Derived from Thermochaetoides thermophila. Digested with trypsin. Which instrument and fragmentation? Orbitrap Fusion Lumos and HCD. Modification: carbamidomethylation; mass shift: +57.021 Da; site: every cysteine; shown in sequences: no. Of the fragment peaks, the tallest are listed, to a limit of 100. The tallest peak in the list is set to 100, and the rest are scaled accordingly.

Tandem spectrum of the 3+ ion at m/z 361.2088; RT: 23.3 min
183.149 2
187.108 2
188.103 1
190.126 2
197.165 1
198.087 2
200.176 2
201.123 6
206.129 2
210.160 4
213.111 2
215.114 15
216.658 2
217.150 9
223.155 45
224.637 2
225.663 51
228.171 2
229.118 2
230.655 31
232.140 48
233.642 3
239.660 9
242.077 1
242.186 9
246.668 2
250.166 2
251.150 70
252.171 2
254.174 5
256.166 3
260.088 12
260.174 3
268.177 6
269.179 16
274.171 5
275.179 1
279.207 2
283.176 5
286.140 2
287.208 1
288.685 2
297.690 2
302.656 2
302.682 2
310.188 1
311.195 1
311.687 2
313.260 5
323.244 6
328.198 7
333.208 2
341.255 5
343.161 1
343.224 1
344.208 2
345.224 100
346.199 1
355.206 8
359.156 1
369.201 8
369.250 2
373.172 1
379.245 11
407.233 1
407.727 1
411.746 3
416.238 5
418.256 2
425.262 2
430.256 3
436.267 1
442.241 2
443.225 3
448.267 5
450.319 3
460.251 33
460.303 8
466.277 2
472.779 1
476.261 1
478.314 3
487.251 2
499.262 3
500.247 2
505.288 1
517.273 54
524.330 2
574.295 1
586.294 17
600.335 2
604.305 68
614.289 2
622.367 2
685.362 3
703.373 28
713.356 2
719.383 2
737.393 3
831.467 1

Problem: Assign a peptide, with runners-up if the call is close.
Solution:
1. HLKVSGDLGR (0.99)

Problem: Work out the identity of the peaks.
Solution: y2+ = 232.14; y3+ = 345.22; y4+ = 460.25; y5+ = 517.27; y6+ = 604.31; y6++ = 302.66; y7+ = 703.37; y8+ = 831.47; y8++ = 416.24; y9++ = 472.78; b2+ = 251.15; b3+ = 379.25; b3++ = 190.13; b4+ = 478.31; b4++ = 239.66; b5++ = 283.18; b6+ = 622.37; b6++ = 311.69; b7+ = 737.39; b7++ = 369.20; y2-NH3+ = 215.11; y3-NH3+ = 328.20; y4-H2O+ = 442.24; y4-NH3+ = 443.23; y5-H2O+ = 499.26; y5-NH3+ = 500.25; y6-H2O+ = 586.29; y7-H2O+ = 685.36; y8-H2O++ = 407.23; y8-NH3++ = 407.73; b4-H2O+ = 460.30; b4-H2O++ = 230.66; b5-H2O++ = 274.17; b6-H2O++ = 302.68; b7-H2O+ = 719.38; a2+ = 223.16; a4+ = 450.32; parent-H2O+++ = 355.21; VS internal = 187.11; KV-CO internal = 200.18; DL-CO internal = 201.12; KV internal = 228.17; DL internal = 229.12; SGD-H2O internal = 242.08; LK internal = 242.19; SGD internal = 260.09; GDL internal = 286.14; LKV internal = 341.26; GDLG internal = 343.16; VSGD internal = 359.16; SGDL internal = 373.17

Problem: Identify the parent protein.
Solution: NADH dehydrogenase (Ubiquinone)-like protein (CTHT_0048740, G0SB35, Chaetomium thermophilum), residues 89 to 98.